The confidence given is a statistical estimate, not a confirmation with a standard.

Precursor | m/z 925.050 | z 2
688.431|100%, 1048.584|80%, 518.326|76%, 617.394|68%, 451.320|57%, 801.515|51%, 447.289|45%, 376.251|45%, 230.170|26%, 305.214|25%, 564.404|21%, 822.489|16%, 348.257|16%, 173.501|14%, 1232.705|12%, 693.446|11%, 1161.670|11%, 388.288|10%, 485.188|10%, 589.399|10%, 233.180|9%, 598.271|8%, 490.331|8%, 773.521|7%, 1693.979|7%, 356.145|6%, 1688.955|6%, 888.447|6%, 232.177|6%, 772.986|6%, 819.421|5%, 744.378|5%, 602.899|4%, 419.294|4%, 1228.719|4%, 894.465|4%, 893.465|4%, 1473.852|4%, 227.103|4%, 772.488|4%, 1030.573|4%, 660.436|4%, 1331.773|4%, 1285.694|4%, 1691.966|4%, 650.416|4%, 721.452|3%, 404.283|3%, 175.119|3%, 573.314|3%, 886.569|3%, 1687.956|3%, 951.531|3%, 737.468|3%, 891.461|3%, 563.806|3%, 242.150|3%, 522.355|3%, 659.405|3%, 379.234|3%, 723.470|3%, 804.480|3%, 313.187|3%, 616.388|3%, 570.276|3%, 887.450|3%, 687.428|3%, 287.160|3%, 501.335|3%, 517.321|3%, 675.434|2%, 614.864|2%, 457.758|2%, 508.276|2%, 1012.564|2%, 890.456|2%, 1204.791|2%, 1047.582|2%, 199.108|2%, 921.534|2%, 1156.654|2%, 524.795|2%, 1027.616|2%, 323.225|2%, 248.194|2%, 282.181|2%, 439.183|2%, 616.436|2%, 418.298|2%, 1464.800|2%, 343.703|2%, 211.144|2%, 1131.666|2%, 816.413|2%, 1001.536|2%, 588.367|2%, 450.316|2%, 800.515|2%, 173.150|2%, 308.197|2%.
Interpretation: (tmtpro)-AAAVALPEEELK(tmtpro)
Conf.: 99%
Molecular formula: C71[13C]14H143N15[15N]4O25; Explained intensity: 76%; Bonds covered: 11 of 11; Residues whose order the peaks leave open: none
Labelled peaks:
PE-CO internal	199.11
LP internal	211.14
PE internal	227.10
AAV internal	242.15
ALP internal	282.18
tag ion	305.21
AAVA internal	313.19
a1	348.26
PEE internal	356.15
b1	376.25
a2	419.29
b2	447.29
y1	451.32
PEEE internal	485.19
a3	490.33
b3	518.33
y6²⁺	524.80
y2	564.40
a4	589.40
PEEEL internal	598.27
b4	617.39
a5	660.44
y3-H2O	675.43
b5	688.43
y3	693.45
a6	773.52
b6	801.52
y4-H2O	804.48
y4	822.49
y5	951.53
b8	1027.62
y6-H2O	1030.57
y6	1048.58
b9	1156.65
y7	1161.67
y8	1232.71
b10	1285.69
y9	1331.77
y11	1473.85

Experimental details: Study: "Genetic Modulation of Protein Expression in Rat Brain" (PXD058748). The sample was sourced from Rattus norvegicus. Sample conditions: material: whole brain. Proteolytic enzyme: trypsin. Acquisition: HCD on Orbitrap Fusion.